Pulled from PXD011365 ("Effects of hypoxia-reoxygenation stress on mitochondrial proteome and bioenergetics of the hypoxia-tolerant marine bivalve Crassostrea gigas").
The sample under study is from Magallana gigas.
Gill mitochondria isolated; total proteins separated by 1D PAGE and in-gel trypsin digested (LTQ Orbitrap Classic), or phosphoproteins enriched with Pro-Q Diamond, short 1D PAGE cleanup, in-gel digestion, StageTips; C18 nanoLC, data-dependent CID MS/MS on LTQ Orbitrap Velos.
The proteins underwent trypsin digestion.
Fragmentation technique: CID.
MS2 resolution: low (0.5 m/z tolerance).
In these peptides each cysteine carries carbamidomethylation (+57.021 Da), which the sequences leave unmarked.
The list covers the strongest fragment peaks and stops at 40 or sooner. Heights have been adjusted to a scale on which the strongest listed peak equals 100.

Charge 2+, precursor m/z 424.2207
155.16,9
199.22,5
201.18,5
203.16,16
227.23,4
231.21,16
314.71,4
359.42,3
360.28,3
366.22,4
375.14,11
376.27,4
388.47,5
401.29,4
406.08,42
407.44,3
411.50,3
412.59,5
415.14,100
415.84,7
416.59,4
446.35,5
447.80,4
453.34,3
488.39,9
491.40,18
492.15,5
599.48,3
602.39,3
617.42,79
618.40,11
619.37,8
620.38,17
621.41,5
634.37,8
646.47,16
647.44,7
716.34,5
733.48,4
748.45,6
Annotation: 203.16 (a2); 231.21 (b2); 359.42 (y3); 360.28 (b3); 375.14 (y6^2); 415.14 (precursor-H2O^2); 488.39 (y4); 599.48 (y5-H2O); 602.39 (b5); 617.42 (y5); 618.40 (y5+i); 748.45 (y6)
Top hit: VMEELAR
Probability: 95%
Modified residues: none
Calculated mass: 846.4269 Da
Precursor mass error: -0.1 ppm
Matched intensity: 55%
Precursor neutral mass: 846.427 Da
Stretches of unproven order: A6-R7